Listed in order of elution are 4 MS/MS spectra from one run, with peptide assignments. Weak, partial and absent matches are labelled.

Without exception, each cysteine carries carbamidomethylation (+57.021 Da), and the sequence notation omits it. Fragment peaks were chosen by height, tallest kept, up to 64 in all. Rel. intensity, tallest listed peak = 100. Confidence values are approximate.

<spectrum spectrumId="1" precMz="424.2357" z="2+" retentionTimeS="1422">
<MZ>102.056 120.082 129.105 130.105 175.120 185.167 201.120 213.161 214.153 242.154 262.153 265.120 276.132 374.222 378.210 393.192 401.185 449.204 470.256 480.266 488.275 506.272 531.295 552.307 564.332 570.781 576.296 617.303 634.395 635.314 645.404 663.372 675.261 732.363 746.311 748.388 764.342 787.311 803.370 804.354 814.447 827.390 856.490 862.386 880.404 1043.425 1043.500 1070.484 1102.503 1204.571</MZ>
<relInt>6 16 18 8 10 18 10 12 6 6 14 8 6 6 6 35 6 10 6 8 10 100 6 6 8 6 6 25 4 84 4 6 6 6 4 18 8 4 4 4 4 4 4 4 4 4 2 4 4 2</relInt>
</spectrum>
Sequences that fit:
1) VIEPFSR (probable)
Modifications: none | Molecular formula: C39H62N10O11 | Precursor neutral mass: 846.457 Da | Order not fixed by the main ion series: P4-F5
Fragment annotation: {"Imm-E": 102.056, "Imm-F": 120.082, "y1": 175.120, "a2": 185.167, "b2": 213.161, "y2": 262.153, "y4": 506.272, "y5-H2O": 617.303, "y5": 635.314, "y6": 748.388}

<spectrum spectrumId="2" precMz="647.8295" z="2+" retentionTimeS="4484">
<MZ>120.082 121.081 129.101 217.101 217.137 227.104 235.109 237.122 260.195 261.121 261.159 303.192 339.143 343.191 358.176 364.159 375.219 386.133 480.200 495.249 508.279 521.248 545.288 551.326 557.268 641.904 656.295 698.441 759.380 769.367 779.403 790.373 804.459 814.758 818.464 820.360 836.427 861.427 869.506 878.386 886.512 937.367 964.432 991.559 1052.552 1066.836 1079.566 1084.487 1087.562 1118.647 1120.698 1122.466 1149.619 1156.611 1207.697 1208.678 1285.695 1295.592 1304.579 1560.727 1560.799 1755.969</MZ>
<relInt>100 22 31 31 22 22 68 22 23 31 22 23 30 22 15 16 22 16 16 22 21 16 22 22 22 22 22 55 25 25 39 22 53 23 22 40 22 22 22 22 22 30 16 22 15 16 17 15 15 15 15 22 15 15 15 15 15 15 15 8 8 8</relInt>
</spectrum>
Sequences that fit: no peptide assigned
Precursor neutral mass: 1293.644 Da

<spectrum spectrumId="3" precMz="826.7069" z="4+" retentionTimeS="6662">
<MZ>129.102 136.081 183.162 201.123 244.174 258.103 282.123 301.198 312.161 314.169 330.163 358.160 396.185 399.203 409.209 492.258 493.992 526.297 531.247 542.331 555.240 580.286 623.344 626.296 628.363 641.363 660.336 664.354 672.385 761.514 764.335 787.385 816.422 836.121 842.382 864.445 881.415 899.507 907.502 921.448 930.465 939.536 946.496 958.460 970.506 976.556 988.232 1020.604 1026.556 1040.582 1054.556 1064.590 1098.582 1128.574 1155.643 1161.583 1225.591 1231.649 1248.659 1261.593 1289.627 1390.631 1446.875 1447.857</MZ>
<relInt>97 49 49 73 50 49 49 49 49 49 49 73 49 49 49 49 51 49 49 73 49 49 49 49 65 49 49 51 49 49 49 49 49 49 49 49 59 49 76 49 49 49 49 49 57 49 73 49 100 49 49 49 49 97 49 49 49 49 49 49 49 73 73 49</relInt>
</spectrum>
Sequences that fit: no confident match
Precursor neutral mass: 3302.798 Da

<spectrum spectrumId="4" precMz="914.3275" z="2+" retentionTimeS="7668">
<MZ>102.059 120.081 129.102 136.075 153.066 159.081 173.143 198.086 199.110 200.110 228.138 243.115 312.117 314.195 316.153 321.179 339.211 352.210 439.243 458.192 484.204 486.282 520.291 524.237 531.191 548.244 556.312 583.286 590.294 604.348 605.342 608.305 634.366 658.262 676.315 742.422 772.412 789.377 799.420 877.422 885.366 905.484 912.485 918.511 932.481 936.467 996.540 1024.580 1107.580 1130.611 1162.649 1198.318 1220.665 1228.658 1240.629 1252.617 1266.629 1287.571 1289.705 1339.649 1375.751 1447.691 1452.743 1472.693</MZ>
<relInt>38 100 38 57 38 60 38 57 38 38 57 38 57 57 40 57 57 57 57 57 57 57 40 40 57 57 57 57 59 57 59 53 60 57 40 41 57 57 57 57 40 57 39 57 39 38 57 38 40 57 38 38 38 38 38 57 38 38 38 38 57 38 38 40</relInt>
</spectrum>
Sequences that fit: no confident match
Precursor neutral mass: 1826.640 Da

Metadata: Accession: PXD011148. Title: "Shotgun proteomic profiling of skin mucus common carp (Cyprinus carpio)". The sample was sourced from Cyprinus carpio. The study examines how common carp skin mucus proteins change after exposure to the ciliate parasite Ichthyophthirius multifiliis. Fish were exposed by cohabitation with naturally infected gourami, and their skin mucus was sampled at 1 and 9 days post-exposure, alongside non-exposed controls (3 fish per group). Mucus solubilized in urea/thiourea/CHAPS lysis buffer, sonicated; 1D SDS-PAGE, silver staining, in-gel trypsin digestion; nano-LC on a 25 cm PepMap C18 column, TripleTOF 5600+ with IDA library runs and SWATH quantification. Experimental condition: material: skin mucus; treatment: Ichthyophthirius multifiliis exposure by cohabitation; time: 9 days post-exposure; group: exposed 9 days. The peptides come from proteins digested with trypsin. Acquired on TripleTOF 5600.